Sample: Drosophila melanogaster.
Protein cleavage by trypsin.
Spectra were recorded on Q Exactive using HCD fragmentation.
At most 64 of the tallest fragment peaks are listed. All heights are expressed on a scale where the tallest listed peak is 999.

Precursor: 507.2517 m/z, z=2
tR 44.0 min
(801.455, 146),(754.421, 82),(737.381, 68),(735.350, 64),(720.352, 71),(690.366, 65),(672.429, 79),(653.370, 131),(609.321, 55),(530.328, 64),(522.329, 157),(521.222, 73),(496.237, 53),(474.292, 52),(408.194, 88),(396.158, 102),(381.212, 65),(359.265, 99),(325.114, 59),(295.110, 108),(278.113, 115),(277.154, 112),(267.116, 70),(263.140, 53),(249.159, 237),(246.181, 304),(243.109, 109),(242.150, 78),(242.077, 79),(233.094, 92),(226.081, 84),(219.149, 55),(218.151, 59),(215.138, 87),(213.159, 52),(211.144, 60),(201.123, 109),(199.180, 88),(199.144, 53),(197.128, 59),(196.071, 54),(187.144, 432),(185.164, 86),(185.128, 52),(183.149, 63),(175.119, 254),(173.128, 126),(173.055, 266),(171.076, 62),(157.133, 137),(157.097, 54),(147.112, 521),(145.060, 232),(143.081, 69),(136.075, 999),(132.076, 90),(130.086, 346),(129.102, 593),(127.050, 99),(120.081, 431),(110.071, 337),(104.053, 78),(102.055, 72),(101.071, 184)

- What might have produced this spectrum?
  DGSTMYLVK 99%

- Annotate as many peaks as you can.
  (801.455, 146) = ?,(754.421, 82) = y6,(737.381, 68) = y6-NH3,(735.350, 64) = ?,(720.352, 71) = ?,(690.366, 65) = ?,(672.429, 79) = ?,(653.370, 131) = y5,(609.321, 55) = ?,(530.328, 64) = ?,(522.329, 157) = y4,(521.222, 73) = ?,(496.237, 53) = ?,(474.292, 52) = ?,(408.194, 88) = internal MYL,(396.158, 102) = internal TMY,(381.212, 65) = ?,(359.265, 99) = y3,(325.114, 59) = ?,(295.110, 108) = ?,(278.113, 115) = ?,(277.154, 112) = ?,(267.116, 70) = ?,(263.140, 53) = ?,(249.159, 237) = ?,(246.181, 304) = y2,(243.109, 109) = ?,(242.150, 78) = ?,(242.077, 79) = b3-H2O,(233.094, 92) = ?,(226.081, 84) = ?,(219.149, 55) = ?,(218.151, 59) = ?,(215.138, 87) = ?,(213.159, 52) = ?,(211.144, 60) = ?,(201.123, 109) = ?,(199.180, 88) = ?,(199.144, 53) = ?,(197.128, 59) = ?,(196.071, 54) = ?,(187.144, 432) = ?,(185.164, 86) = ?,(185.128, 52) = ?,(183.149, 63) = ?,(175.119, 254) = ?,(173.128, 126) = ?,(173.055, 266) = b2,(171.076, 62) = ?,(157.133, 137) = ?,(157.097, 54) = ?,(147.112, 521) = y1,(145.060, 232) = a2,(143.081, 69) = ?,(136.075, 999) = immonium Y,(132.076, 90) = ?,(130.086, 346) = y1-NH3,(129.102, 593) = y1-H2O,(127.050, 99) = ?,(120.081, 431) = ?,(110.071, 337) = ?,(104.053, 78) = immonium M,(102.055, 72) = ?,(101.071, 184) = ?

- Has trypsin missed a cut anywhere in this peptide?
  None were missed.

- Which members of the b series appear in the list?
  b2.